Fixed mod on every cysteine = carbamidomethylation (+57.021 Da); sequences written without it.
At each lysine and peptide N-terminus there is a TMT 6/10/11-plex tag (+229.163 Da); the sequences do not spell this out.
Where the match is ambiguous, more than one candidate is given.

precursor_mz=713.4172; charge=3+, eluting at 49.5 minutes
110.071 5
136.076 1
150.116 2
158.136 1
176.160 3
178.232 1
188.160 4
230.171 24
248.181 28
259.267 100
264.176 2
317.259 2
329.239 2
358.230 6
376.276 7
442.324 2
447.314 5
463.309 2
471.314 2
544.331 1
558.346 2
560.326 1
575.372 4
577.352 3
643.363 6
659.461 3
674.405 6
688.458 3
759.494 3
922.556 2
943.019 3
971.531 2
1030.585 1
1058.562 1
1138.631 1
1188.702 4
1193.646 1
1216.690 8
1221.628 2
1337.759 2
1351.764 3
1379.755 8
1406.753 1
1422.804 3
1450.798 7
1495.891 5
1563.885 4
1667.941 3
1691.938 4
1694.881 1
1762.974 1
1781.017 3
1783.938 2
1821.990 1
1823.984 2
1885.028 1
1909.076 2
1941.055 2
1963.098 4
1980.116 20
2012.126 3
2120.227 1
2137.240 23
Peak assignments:
m/z 376.28: y1
m/z 447.31: y2
m/z 575.37: y3
m/z 688.46: y4
m/z 759.49: y5
m/z 922.56: y6
m/z 1138.63: y8
m/z 1495.89: y9
m/z 1667.94: y11
m/z 1781.02: y12
m/z 358.23: b1
m/z 471.31: b2
m/z 643.36: b4
m/z 544.33: b6^2
m/z 1216.69: b7
m/z 1379.76: b8
m/z 1450.80: b9
m/z 1563.89: b10
m/z 1691.94: b11
m/z 1762.97: b12
m/z 558.35: y3-17
m/z 1188.70: a7
m/z 1351.76: a8
m/z 1422.80: a9
m/z 560.33: internal DKS
m/z 136.08: Y immonium
m/z 230.17: whole tag
Putative IDs:
1. QLGDKSEYALQAK, probability 99%
Molecular formula: C87[13C]12H163N20[15N]3O28
Intensity explained: 33%
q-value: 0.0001
Protein match: Bifunctional protein GlmU (glmU, A0A6M4JBW5)
Neutral mass: 2137.230 Da

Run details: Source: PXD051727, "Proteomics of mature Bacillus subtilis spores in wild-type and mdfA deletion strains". Sample species: Bacillus subtilis PY79. Sample details: strain: PY79; material: mature spores; extract: high pH reversed-phase peptide fraction; fraction: 5. The peptides result from digestion with trypsin. What were the spectra measured on? Orbitrap Fusion.